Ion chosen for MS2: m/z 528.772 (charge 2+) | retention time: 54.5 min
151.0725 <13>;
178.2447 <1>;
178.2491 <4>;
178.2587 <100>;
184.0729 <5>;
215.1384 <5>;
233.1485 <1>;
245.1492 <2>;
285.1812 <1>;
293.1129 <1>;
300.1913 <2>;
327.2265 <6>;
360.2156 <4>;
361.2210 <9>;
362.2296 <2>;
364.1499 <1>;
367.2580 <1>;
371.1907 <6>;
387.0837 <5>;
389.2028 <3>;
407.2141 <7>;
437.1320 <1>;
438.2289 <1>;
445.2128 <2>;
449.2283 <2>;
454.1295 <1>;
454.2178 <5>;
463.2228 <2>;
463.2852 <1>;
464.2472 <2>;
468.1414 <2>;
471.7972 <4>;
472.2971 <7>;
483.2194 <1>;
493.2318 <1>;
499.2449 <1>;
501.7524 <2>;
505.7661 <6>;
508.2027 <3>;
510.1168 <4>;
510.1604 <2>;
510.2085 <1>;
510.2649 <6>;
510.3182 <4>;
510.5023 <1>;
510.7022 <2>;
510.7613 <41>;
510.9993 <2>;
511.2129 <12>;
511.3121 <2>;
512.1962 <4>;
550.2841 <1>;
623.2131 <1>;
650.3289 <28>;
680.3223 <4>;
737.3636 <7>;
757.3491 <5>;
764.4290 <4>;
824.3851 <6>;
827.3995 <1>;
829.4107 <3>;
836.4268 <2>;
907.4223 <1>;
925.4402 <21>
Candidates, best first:
* KTFSWSSTL [0.99]
Molecular formula: C49H73N11O15
Matched intensity: 24%
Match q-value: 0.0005
From protein: Zinc finger protein 3 (ZNF3, P17036)
Position in protein: 291-299
Fragment matches:
215.1384 → y(2)-H2O
233.1485 → y(2)
389.2028 → y(4)-H2O
407.2141 → y(4)
454.2178 → b(8)-H2O(2+)
463.2228 → b(8)(2+)
464.2472 → b(4)
650.3289 → b(5)
680.3223 → y(6)
737.3636 → b(6)
824.3851 → b(7)
827.3995 → y(7)
907.4223 → b(8)-H2O
925.4402 → b(8)

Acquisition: The sample was sourced from Homo sapiens. Recorded for this sample: material: brain tumor tissue; clinical group: medulloblastoma; extract: HLA class I immunoprecipitation (W6/32). The peptides under study were measured in the absence of a protease digestion step. These are CID spectra acquired on Orbitrap Fusion Lumos.